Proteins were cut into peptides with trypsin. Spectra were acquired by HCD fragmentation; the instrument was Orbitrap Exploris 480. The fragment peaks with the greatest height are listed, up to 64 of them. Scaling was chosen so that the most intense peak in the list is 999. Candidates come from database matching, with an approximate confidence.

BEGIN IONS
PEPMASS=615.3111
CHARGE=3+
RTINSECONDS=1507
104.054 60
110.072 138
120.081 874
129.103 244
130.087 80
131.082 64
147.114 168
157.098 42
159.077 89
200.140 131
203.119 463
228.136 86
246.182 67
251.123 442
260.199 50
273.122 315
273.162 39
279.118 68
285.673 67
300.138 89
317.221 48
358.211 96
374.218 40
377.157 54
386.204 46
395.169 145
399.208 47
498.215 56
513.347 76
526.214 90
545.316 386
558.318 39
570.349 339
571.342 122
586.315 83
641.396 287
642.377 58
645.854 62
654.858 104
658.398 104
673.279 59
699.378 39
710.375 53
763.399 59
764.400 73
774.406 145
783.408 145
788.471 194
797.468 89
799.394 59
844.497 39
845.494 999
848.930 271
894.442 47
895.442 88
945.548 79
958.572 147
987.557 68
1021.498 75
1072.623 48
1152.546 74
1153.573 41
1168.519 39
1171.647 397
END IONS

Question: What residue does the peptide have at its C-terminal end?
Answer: Lysine, K.

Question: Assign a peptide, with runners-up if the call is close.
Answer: FMEQHPETSVLPMAVK [confident]

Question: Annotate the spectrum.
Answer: 104.054 (immonium M), 110.072 (immonium H), 120.081 (immonium F), 129.103 (y1-18), 130.087 (y1-17), 147.114 (y1), 246.182 (y2), 251.123 (a2), 273.162 (y5(2+)), 279.118 (b2), 300.138 (internal PMA), 317.221 (y3), 377.157 (b6-17(2+)), 395.169 (internal EQH), 399.208 (internal PMAV), 526.214 (internal MEQH), 545.316 (y5), 645.854 (y12-18(2+)), 654.858 (y12(2+)), 658.398 (y6), 673.279 (b5), 710.375 (y13-17(2+)), 774.406 (y14-18(2+)), 783.408 (y14(2+)), 844.497 (y8), 848.930 (y15(2+)), 945.548 (y9), 1168.519 (b10-18), 1171.647 (y11)
Another precursor seems to contribute: SANIGFAGPGVIK (2+), giving 159.077 (b2), 260.199 (y2), 273.122 (b3), 386.204 (b4), 788.471 (y8), 845.494 (y9), 958.572 (y10), 1072.623 (y11)